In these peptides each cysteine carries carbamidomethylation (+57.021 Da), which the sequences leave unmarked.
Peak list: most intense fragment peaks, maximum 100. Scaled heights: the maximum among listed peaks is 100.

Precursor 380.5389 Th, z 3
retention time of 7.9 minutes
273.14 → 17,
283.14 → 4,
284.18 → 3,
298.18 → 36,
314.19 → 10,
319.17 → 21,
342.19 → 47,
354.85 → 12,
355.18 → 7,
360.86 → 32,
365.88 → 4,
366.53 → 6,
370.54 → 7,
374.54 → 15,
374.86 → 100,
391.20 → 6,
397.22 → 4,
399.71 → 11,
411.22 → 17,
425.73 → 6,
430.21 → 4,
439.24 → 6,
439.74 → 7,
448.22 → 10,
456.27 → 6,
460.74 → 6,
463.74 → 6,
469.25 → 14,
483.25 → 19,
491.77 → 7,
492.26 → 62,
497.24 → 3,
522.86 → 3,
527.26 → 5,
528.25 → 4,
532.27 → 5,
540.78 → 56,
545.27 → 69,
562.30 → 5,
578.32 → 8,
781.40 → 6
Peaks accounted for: y3 (319.17), y4 (448.22), y5 (545.27), y5^2+ (273.14), y7^2+ (399.71), y8^2+ (463.74), y9^2+ (492.26), b3 (342.19), b4 (439.24), b5^2+ (298.18), b7^2+ (411.22), b8^2+ (439.74), b9^2+ (483.25), y4-H2O (430.21), y5-H2O (527.26), y5-NH3 (528.25), y7-NH3 (781.40), y7-NH3^2+ (391.20), b5-NH3 (578.32), a3 (314.19), prec-H2O^3+ (374.54), prec-NH3^3+ (374.86), int. GQP (283.14)
Putative peptide: RGQPRPEGSR
Probability: 99%
Molecular formula: C45H78N20O15 | Calculated monoisotopic mass: 1138.5956 Da | Precursor mass error: -0.6 ppm | Matched intensity: 73% | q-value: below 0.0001 | Observed mass: 1138.595 Da | Order not fixed by the main ion series: none

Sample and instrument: Sample organism: Myxococcus xanthus. Sample conditions: material: cells; treatment: biotin 100 µM and cephalexin 35 µg/ml; time: 4 h; medium: 1% CTT liquid medium; extract: streptavidin enrichment of biotinylated proteins, on-bead tryptic digest. Peptides were generated by digestion with trypsin. The measurements used Orbitrap Exploris 480 as the mass spectrometer and HCD for fragmentation.